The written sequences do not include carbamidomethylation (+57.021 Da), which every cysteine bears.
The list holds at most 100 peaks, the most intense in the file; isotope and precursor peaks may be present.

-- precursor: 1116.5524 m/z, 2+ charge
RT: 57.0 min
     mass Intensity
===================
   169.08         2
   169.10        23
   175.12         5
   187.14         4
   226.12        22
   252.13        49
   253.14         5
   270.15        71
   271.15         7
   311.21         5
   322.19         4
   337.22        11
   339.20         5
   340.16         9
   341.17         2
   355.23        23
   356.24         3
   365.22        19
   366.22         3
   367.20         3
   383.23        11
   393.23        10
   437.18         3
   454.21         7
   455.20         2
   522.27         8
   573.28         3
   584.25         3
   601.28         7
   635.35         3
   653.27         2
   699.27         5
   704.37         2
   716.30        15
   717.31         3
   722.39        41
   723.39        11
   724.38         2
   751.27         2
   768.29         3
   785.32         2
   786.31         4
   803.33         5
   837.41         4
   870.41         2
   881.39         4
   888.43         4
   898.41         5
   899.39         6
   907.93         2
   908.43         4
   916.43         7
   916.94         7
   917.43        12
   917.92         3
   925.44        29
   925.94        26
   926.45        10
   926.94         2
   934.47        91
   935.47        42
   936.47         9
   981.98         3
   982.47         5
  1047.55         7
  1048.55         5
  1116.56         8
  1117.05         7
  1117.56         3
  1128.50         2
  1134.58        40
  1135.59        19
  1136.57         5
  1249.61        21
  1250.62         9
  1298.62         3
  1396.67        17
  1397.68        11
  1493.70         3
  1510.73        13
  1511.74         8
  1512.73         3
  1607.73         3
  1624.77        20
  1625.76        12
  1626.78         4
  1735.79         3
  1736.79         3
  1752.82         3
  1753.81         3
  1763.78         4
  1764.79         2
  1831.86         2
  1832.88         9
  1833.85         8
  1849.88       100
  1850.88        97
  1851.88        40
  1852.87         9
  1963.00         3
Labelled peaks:
y16: 1849.88
y16 iso1: 1850.88
y8: 934.47
b3: 270.15
b3-H2O: 252.13
y8 iso1: 935.47
b7: 722.39
y10: 1134.58
y16 iso2: 1851.88
y16++: 925.44
y16++ iso1: 925.94
a4: 355.23
b2: 169.10
internal PQ: 226.12
y11: 1249.61
y14: 1624.77
y10 iso1: 1135.59
b4-H2O: 365.22
y12: 1396.67
internal PQNNFD: 716.30
b14: 1510.73
y14 iso1: 1625.76
y8-NH3: 917.43
b7 iso1: 723.39
y12 iso1: 1397.68
b4: 383.23
y16++ iso2: 926.45
y3: 393.23
y11 iso1: 1250.62
y16 iso3: 1852.87
internal PQN: 340.16
y8 iso2: 936.47
y4: 522.27
b14 iso1: 1511.74
y9: 1047.55
b3 iso1: 271.15
y16-H2O++: 916.43
internal PQNNF: 601.28
internal PQNN: 454.21
y17++ iso1: 982.47
y1: 175.12
internal IPQ: 339.20
b3-H2O iso1: 253.14
y9 iso1: 1048.55
y7: 837.41
y2: 322.19
y14-NH3: 1607.73
y5: 635.35
b12: 1298.62
y15-NH3: 1735.79
internal PQNNFD iso1: 717.31
y15 iso1: 1753.81
y15: 1752.82
b14-NH3: 1493.70
a4 iso1: 356.24
y15-NH3 iso1: 1736.79
y17++: 981.98
b4-H2O iso1: 366.22
y16-H2O: 1831.86
b7-H2O: 704.37
internal PQN iso1: 341.17
Hits: {"PATIPQNNFDSIPDSIEAFR": "99%"}
Elemental formula: C99H150N26O33 | Taxon: Gibberella zeae | Residues whose order the peaks leave open: P1-A2

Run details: The sample comes from Fusarium graminearum. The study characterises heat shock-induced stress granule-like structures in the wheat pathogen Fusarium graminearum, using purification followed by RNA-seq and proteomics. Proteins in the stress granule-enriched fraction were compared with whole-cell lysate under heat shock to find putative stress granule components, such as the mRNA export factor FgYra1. Conditions of this sample: extract: stress granule-enriched fraction. Enzyme used for proteolysis: trypsin. Data were collected on Q Exactive.